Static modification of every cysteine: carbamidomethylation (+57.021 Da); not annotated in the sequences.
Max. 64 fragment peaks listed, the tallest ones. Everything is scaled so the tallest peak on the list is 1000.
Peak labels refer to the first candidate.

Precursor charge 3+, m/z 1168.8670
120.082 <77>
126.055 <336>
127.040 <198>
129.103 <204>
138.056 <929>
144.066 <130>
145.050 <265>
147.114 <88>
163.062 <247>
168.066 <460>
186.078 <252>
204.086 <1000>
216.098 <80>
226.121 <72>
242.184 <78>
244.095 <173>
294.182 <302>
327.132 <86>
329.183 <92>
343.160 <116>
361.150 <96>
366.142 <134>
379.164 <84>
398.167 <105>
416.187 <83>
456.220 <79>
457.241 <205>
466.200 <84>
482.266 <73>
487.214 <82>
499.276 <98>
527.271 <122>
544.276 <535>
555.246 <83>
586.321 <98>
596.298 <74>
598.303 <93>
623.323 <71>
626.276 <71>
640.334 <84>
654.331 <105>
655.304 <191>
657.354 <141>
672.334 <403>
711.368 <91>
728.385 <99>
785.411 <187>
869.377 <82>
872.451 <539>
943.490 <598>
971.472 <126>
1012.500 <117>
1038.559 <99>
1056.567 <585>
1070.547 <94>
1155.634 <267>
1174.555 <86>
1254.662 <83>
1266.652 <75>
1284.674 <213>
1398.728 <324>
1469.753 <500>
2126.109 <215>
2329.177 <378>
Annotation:
ion	m/z
y1	147.114
y2	294.182
y3	457.241
y4	544.276
y5	672.334
y6	785.411
y7	872.451
y8	943.490
y9	1056.567
y10	1155.634
y11	1284.674
y12	1398.728
y13	1469.753
b2	242.184
b5	586.321
b6	657.354
b6 2+	329.183
b7	728.385
b9	971.472
b10	1070.547
b12	1254.662
y1-H2O	129.103
y5-H2O	654.331
y5-NH3	655.304
y9-H2O	1038.559
y11-H2O	1266.652
b6-NH3	640.334
b7-NH3	711.368
b10-NH3 2+	527.271
oxonium HexNAc fragment	138.056
oxonium HexNAc fragment	144.066
oxonium HexNAc-2H2O	168.066
oxonium HexNAc-H2O	186.078
oxonium HexNAc	204.086
oxonium HexHexNAc	366.142
Y0	2126.109
Y1	2329.177
int. QS	216.098
int. NEV	343.160
int. SYF	398.167
immonium F	120.082
Leading candidate: LKN(+1378.48)ETAANEVLASIQSYFK
Estimated confidence: 90%
PTMs: an N-glycan of composition HexNAc2Hex6 on N3 | Calculated mass: 3503.5812 Da | Precursor mass error: -0.6 ppm | Share of listed intensity explained: 79% | Backbone bonds with an ion: 15 of 18 | Source protein: Ectonucleoside triphosphate diphosphohydrolase 3 (ENTPD3, G1SZ11) | Location: 147-165 | Neutral mass: 3503.579 Da | Order taken from the database: L1-K2, N3-T5

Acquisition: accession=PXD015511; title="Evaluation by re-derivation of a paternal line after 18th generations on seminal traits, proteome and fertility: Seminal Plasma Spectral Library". Sample from Oryctolagus cuniculus. Recorded for this sample: strain: paternal line R; material: seminal plasma; extract: 1D SDS-PAGE gel slices, in-gel trypsin digest. The proteins were cleaved with trypsin. Instrument for these spectra: TripleTOF 5600.